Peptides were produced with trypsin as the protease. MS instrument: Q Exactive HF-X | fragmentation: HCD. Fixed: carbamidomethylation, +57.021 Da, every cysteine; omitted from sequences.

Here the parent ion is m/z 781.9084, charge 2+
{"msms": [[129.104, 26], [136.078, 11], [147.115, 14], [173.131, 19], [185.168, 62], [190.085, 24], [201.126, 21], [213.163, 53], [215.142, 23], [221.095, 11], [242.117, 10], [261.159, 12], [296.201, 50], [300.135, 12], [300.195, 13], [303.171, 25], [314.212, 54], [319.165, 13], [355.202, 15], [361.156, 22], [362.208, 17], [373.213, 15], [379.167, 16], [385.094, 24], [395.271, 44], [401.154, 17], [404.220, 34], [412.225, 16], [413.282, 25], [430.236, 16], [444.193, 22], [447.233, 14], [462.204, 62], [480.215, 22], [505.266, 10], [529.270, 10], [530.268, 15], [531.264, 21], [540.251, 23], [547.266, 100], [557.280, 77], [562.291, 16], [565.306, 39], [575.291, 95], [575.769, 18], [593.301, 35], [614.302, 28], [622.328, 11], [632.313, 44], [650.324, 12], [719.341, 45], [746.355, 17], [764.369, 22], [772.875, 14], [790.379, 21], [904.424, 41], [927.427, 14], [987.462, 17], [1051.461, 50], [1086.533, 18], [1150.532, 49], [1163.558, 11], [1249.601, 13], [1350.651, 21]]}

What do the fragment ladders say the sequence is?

The precursor, m/z 781.9084 with charge state 2+, has neutral mass 1561.802 Da.

y ladder (C-terminus first), start = water + proton (19.018):
y1 147.115: +128.097 = K
y2 261.159: +114.044 = N
y3 362.208: +101.049 = T
y 719.341: +357.133 = residues left unassigned
y 790.379: +71.038 = A
y 904.424: +114.045 = N
y 1051.461: +147.037 = M(+15.99)
y 1150.532: +99.071 = V
y 1249.601: +99.069 = V
y 1350.651: +101.050 = T
MH+ - last y ion: 212.16 = perhaps L/I + V (order unknown)

Reading the b ions from the N-terminus, with a proton (1.007) as the start:
b2 213.163: +212.156 = perhaps L/I + V (order unknown)
b3 314.212: +101.049 = T
b4 413.282: +99.070 = V

Combined: {212.156}TVVM[+15.9949]NA{357.133}TNK. These steps give only the mass of each gap.

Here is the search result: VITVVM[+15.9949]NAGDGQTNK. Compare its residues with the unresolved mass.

The gap of 212.156 is VI, calculated 212.152.
The gap of 357.133 is GDGQ, calculated 357.128.
Calculated mass 1561.777 Da; observed 1561.802 Da.

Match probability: 0.99
Explained peaks: y1 (147.115) | y2 (261.159) | y3 (362.208) | y7 (719.341) | y8 (790.379) | y9 (904.424) | y10 (1051.461) | y11 (1150.532) | y11^2 (575.769) | y12 (1249.601) | y13 (1350.651) | b2 (213.163) | b3 (314.212) | b4 (413.282) | y1-H2O (129.104) | y5-NH3 (530.268) | y10-CH4SO (987.462) | y11-CH4SO (1086.533) | b3-H2O (296.201) | b4-H2O (395.271) | a2 (185.168) | int. TVV (300.195) | int. VM[+15.9949]N (361.156) | int. TVVM[+15.9949] (447.233)